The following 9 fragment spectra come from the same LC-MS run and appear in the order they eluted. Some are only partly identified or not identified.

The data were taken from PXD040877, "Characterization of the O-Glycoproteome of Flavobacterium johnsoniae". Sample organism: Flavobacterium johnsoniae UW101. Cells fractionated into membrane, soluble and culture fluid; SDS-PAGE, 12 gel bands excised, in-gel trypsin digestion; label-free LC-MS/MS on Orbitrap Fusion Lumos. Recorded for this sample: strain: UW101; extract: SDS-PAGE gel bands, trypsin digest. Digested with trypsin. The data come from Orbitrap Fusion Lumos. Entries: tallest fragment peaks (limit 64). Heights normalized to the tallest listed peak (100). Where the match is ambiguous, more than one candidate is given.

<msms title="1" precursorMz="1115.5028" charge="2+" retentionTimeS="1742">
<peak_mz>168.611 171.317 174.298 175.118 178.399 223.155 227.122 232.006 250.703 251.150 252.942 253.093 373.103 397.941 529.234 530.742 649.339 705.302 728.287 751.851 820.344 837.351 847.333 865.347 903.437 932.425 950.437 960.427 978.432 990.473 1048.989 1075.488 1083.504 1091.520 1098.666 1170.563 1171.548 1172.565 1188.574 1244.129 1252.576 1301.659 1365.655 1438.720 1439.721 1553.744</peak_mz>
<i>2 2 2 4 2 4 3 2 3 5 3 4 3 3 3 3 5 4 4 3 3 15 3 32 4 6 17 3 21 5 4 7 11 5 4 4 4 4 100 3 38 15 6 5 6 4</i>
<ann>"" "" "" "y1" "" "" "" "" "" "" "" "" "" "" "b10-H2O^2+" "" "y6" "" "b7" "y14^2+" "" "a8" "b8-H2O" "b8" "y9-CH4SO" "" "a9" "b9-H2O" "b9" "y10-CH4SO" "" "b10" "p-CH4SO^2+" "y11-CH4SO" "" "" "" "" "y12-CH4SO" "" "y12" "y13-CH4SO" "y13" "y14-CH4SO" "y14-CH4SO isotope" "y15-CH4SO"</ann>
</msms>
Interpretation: ASAGYYDHLPTSGNM[Oxidation]AGQAFR
P(correct): 90%
Other candidates: nothing close
PTMs: oxidation on M15
Elemental formula: C96H140N28O32S
Protein match: Fumarate hydratase class I (Fjoh_0881, A5FLK6)
Protein's organism: Flavobacterium johnsoniae
Stretches of unproven order: A1-D7, T11-M15, A16-F20

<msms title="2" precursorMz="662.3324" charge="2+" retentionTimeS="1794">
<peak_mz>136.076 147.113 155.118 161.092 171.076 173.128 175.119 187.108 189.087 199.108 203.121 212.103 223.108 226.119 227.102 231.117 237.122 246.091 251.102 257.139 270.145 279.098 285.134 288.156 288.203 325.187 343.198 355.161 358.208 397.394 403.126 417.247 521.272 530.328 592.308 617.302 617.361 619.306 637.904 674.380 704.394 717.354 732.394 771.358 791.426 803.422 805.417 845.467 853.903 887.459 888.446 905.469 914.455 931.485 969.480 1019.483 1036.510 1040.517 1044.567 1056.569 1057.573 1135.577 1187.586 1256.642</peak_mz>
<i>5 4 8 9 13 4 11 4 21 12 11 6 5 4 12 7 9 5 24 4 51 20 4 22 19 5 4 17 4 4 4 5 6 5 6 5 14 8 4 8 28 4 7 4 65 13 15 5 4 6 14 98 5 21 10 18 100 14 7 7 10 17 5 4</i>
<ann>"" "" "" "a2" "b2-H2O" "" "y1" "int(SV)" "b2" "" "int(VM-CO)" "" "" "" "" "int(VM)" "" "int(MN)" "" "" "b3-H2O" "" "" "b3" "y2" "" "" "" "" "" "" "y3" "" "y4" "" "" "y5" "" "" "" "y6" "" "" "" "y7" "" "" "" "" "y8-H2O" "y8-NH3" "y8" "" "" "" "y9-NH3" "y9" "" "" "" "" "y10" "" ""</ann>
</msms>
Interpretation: TSVMNSSSIELR
P(correct): 99%
Other candidates: nothing close
PTMs: none
Elemental formula: C53H94N16O21S
Protein match: T9SS type A sorting domain-containing protein (Fjoh_3777, A5FDD4)
Protein's organism: Flavobacterium johnsoniae
Stretches of unproven order: T1-S2

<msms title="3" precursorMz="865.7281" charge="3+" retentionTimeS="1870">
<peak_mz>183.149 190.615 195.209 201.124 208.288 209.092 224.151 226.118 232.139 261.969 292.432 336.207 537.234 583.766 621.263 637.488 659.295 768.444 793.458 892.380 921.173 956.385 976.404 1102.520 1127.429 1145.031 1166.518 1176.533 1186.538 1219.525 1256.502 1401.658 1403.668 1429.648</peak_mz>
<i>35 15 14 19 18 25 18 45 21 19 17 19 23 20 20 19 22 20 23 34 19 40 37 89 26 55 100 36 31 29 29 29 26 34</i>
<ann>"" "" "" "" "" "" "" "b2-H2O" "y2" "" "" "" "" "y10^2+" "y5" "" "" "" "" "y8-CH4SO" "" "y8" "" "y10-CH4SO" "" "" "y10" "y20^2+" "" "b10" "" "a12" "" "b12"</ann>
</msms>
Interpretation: DKPDEERGEYPIPISM[Oxidation]TEEMGR
P(correct): 75%
Other candidates: DKPDEERGEYPIPISMTEEM[Oxidation]GR, 15%
Protein match: YD repeat protein (Fjoh_2667, A5FDH9)
Protein's organism: Flavobacterium johnsoniae

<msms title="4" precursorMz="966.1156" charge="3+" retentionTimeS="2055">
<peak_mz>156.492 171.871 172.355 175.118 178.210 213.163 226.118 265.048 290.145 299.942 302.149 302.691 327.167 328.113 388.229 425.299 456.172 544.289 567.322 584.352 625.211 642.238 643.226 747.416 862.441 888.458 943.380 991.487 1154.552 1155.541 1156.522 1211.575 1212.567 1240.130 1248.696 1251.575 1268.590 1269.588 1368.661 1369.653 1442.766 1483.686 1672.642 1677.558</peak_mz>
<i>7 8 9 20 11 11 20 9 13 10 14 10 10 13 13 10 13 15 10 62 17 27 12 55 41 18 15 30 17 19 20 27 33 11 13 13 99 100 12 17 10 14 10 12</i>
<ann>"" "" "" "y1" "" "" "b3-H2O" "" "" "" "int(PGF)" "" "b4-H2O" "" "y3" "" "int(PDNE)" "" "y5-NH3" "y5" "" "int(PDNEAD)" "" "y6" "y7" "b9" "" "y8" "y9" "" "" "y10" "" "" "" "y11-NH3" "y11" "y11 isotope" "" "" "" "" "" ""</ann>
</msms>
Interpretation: GSVTNKPGFPDNEADVGGYEDYPVVNR
P(correct): 90%
Other candidates: nothing close
PTMs: none
Elemental formula: C126H186N34O45
Protein match: Pectin or pectate lyase-like protein Polysaccharide lyase family 1 (Fjoh_2456, A5FH37)
Protein's organism: Flavobacterium johnsoniae
Stretches of unproven order: G1-F9, P10-V16, P23-V24, V25-N26

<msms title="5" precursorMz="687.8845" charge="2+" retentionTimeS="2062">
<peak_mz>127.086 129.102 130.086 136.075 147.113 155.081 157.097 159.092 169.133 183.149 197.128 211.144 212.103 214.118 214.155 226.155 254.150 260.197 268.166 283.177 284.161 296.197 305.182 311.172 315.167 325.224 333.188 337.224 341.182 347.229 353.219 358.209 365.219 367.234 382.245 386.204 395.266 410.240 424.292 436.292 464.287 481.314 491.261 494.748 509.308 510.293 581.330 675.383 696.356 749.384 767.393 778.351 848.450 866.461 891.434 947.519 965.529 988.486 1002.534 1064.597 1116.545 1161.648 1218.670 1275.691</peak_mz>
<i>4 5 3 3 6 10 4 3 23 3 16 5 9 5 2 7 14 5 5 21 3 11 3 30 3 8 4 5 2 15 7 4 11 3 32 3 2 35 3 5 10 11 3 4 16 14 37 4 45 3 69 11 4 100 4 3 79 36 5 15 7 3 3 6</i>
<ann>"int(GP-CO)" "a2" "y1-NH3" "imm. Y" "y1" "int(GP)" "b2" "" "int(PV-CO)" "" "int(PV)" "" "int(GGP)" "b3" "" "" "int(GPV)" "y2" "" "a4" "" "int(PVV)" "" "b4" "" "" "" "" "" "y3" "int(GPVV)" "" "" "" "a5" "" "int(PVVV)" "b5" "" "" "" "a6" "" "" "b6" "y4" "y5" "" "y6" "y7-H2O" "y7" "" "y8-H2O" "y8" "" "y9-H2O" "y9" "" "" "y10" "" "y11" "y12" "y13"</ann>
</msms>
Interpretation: VGGPVVVADAYSLK
P(correct): 99%
Other candidates: nothing close
PTMs: none
Elemental formula: C63H103N15O19
Protein match: PKD domain containing protein (Fjoh_1410, A5FK25)
Protein's organism: Flavobacterium johnsoniae
Stretches of unproven order: none
Probable second peptide in the scan: SGLGAPLGC[Carbamidomethyl]LDSAR (2+), giving b4 315.167, y3 333.188, b5 386.204, y7 778.351, y8 891.434, y9 988.486, y11 1116.545

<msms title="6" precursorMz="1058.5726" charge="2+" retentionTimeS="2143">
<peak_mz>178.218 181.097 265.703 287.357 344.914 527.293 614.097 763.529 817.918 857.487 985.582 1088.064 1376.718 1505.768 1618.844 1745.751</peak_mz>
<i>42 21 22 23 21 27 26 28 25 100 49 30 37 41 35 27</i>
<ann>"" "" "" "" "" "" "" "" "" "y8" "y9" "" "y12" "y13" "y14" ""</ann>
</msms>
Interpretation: EIALALENNYKPVTLGNTR
P(correct): 90%
Other candidates: nothing close
PTMs: none
Elemental formula: C93H154N26O30
Protein match: Ribosomal RNA small subunit methyltransferase E (Fjoh_4594, A5FB28)
Protein's organism: Flavobacterium johnsoniae
Stretches of unproven order: E1-A5, N8-Y10, P12-R19

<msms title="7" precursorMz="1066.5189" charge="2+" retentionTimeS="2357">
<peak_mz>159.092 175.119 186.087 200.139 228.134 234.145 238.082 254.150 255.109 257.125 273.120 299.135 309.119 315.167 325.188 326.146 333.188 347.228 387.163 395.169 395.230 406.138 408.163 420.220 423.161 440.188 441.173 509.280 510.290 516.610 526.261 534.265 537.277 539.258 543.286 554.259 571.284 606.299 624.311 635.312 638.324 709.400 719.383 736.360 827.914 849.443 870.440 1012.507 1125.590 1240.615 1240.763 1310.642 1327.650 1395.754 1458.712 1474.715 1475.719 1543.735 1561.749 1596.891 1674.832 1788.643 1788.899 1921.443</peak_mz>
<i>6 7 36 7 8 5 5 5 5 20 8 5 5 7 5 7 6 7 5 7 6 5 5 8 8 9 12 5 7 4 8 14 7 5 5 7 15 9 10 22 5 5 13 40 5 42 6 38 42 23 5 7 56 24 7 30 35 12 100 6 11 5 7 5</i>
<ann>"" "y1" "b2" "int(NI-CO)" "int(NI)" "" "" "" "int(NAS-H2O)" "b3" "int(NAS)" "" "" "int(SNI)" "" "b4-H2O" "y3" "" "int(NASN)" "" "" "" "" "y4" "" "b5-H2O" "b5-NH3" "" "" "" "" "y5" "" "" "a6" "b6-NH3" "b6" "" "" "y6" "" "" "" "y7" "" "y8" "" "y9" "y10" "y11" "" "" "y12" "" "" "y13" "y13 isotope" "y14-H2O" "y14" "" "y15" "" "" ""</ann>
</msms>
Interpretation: ANASNISFSDLYLTTNSASR
P(correct): 99%
Other candidates: nothing close
PTMs: none
Elemental formula: C90H142N26O34
Protein match: Candidate alpha-glucanase Glycoside hydrolase family 87 (Fjoh_3203, A5FEZ6)
Protein's organism: Flavobacterium johnsoniae
Stretches of unproven order: A1-N2, S4-N5, A18-S19
Probable second peptide in the scan: VVGSGHSIPITTISSWYLSK (2+), giving y2 234.145, y3 347.228, y4 510.290, b6 537.277, b7 624.311, y7 870.440, y12 1395.754

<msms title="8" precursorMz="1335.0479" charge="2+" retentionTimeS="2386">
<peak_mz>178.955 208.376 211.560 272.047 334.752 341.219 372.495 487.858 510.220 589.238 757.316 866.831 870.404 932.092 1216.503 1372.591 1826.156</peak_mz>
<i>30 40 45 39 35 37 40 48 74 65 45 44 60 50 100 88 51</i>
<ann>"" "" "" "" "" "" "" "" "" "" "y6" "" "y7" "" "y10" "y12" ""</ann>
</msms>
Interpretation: DGLTDAYDNNAM[Oxidation]GVC[Carbamidomethyl]ADLC[Carbamidomethyl]ASEYK
P(correct): 60%
Other candidates: none of these, 40%

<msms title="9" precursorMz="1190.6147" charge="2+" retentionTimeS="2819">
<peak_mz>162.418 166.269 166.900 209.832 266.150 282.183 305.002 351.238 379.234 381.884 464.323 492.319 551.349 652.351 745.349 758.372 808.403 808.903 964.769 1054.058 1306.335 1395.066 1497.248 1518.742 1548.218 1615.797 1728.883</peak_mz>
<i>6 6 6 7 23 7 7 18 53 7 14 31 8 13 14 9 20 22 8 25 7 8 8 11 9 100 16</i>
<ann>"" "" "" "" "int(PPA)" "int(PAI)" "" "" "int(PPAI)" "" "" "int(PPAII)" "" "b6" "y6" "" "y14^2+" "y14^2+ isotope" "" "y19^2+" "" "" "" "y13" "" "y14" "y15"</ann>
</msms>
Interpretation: IC[Carbamidomethyl]PPAIIPPSFSLEIPNEETR
P(correct): 90%
Other candidates: nothing close
PTMs: carbamidomethylation on C2
Elemental formula: C107H170N26O33S
Protein match: YD repeat protein (Fjoh_0606, A5FMC0)
Protein's organism: Flavobacterium johnsoniae
Stretches of unproven order: I1-C2, P3-I6, P9-I15, P16-R21